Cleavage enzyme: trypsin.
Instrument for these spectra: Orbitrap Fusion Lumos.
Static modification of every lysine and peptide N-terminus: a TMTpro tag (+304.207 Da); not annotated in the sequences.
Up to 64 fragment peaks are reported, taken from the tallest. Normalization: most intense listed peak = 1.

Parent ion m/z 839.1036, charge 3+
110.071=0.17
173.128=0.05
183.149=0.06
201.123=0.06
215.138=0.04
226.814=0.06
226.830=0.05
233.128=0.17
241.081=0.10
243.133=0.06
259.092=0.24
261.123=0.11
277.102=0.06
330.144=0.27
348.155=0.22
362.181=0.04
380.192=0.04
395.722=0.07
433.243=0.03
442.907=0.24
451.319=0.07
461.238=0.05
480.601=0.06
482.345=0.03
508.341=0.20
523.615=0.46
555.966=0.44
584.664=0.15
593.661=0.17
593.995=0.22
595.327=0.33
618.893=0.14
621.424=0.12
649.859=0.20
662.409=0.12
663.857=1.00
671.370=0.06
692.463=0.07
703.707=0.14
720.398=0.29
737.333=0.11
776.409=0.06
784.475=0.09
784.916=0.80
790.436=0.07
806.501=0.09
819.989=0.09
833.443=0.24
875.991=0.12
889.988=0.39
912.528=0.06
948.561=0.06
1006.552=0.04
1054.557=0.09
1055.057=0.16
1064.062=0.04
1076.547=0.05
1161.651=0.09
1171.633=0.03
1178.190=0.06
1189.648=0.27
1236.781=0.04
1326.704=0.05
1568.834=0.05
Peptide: VRDDANTLHIEPLPYSLEE
How sure: near certain
Next best: none found
Formula: C105[13C]7H176N26[15N]2O37 | Calculated mass: 2514.2927 Da | Share of listed intensity explained: 60%
What each peak is:
110.071=0.17 Imm-H
173.128=0.05 internal SL-CO
183.149=0.06 unknown
201.123=0.06 internal SL
215.138=0.04 internal TL
226.814=0.06 unknown
226.830=0.05 unknown
233.128=0.17 internal PY-CO
241.081=0.10 unknown
243.133=0.06 internal IE
259.092=0.24 y2-H2O
261.123=0.11 internal PY
277.102=0.06 y2
330.144=0.27 internal PYS-H2O
348.155=0.22 internal PYS
362.181=0.04 internal HIE-H2O
380.192=0.04 internal HIE
395.722=0.07 b4²⁺
433.243=0.03 unknown
442.907=0.24 unknown
451.319=0.07 unknown
461.238=0.05 internal LPYS
480.601=0.06 unknown
482.345=0.03 unknown
508.341=0.20 unknown
523.615=0.46 unknown
555.966=0.44 unknown
584.664=0.15 unknown
593.661=0.17 unknown
593.995=0.22 unknown
595.327=0.33 b8²⁺
618.893=0.14 unknown
621.424=0.12 unknown
649.859=0.20 unknown
662.409=0.12 unknown
663.857=1.00 b9²⁺
671.370=0.06 internal PLPYSL
692.463=0.07 unknown
703.707=0.14 unknown
720.398=0.29 b10²⁺
737.333=0.11 y6
776.409=0.06 b11-NH3²⁺
784.475=0.09 unknown
784.916=0.80 b11²⁺
790.436=0.07 b4
806.501=0.09 unknown
819.989=0.09 unknown
833.443=0.24 b12²⁺
875.991=0.12 unknown
889.988=0.39 b13²⁺
912.528=0.06 unknown
948.561=0.06 unknown
1006.552=0.04 unknown
1054.557=0.09 b16-H2O²⁺
1055.057=0.16 b16-NH3²⁺
1064.062=0.04 unknown
1076.547=0.05 unknown
1161.651=0.09 a8
1171.633=0.03 b8-H2O
1178.190=0.06 unknown
1189.648=0.27 b8
1236.781=0.04 unknown
1326.704=0.05 b9
1568.834=0.05 b11
Further peaks fit a co-eluting peptide: KLLTGDSPFAANALGK [z=3] - 451.319 (y1) | 508.341 (y2) | 621.424 (y3) | 692.463 (y4) | 806.501 (y5) | 1236.781 (b6)